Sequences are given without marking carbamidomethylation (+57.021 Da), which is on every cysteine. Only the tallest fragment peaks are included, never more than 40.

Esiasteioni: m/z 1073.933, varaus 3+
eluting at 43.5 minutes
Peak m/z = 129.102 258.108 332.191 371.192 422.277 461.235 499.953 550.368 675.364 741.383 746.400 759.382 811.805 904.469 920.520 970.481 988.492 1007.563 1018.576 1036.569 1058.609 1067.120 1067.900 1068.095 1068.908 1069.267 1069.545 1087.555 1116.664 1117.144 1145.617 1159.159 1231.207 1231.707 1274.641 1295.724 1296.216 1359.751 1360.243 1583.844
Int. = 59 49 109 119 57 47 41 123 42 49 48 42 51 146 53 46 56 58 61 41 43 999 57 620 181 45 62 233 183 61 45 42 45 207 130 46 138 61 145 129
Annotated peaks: 129.102 -> y1-H2O, 258.108 -> int(QE), 332.191 -> y3, 371.192 -> b4-H2O, 422.277 -> int(PPVK), 461.235 -> y4, 550.368 -> int(PPVKK), 675.364 -> y6, 741.383 -> b7-H2O, 746.400 -> y7, 759.382 -> b7, 904.469 -> y9, 920.520 -> y17++, 970.481 -> b9-H2O, 988.492 -> b9, 1018.576 -> y19++, 1058.609 -> y20-NH3++, 1067.120 -> y20++, 1069.545 -> b10-H2O, 1087.555 -> b10, 1116.664 -> y21++, 1145.617 -> y11, 1231.207 -> y23++, 1274.641 -> y12, 1295.724 -> y24++, 1296.216 -> y24++ iso1, 1359.751 -> y25++, 1360.243 -> y25++ iso1, 1583.844 -> y15
Possible sequences:
1. LSSTLQETQVPPVKKPIVEQLSAATIEGQK: almost certain
Mods: none | Formula: C142H243N37O47 | Share of listed intensity explained: 71% | Backbone bonds with an ion: 15 of 29 | Organism: Homo sapiens | Precursor neutral mass: 3218.777 Da

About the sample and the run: Source organism: Homo sapiens. Sample details: strain: HEK293T; medium: DMEM with 10% fetal calf serum and 2 mM glutamine; method: Q Exactive, HCD, label-free. Digest: trypsin. Fragmentation | HCD.